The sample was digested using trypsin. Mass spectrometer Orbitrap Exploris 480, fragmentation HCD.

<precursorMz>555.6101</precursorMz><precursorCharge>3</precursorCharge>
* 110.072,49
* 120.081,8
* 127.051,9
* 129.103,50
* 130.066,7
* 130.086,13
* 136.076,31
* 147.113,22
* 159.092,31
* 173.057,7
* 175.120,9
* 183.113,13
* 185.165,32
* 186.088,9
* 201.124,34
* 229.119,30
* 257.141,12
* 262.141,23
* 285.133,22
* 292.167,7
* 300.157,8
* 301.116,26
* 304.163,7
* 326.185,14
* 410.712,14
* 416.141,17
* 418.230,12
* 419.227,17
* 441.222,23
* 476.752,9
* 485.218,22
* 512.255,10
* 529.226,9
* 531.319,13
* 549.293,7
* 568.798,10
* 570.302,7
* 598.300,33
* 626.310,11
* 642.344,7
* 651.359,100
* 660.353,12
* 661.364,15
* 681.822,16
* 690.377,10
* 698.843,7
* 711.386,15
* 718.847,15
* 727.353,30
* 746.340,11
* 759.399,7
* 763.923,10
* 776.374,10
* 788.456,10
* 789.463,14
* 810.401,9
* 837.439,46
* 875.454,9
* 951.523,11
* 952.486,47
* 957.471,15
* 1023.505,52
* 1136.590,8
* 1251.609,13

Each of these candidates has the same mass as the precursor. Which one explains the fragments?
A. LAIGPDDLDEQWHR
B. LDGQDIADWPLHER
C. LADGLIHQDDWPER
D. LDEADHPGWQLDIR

Answer: B
Series b and y, matched ions: 3 for A, 17 for B, 4 for C and 4 for D.

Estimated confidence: 99%
Peak annotations:
Imm-H: 110.072
Imm-W: 159.092
DG internal: 173.057
y1: 175.120
GQ internal: 186.088
a2: 201.124
b2: 229.119
DIA internal: 300.157
DGQ internal: 301.116
y2: 304.163
y5^2: 326.185
y6-NH3^2: 410.712
DGQD internal: 416.141
y6^2: 419.227
y3: 441.222
y8^2: 512.255
b5: 529.226
y9^2: 568.798
y10^2: 626.310
y5: 651.359
y11-NH3^2: 681.822
y12^2: 718.847
y13^2: 776.374
y6: 837.439
y8: 1023.505
y9: 1136.590
y10: 1251.609
Probable second peptide in the scan: HFAELIYKEIGVDK, charge 3, m/z 554.64; its peaks: y1 147.113, y2 262.141, b2 285.133, y4 418.230, b4 485.218, y5 531.319, b5 598.300, b6 711.386, y7 788.456, y8 951.523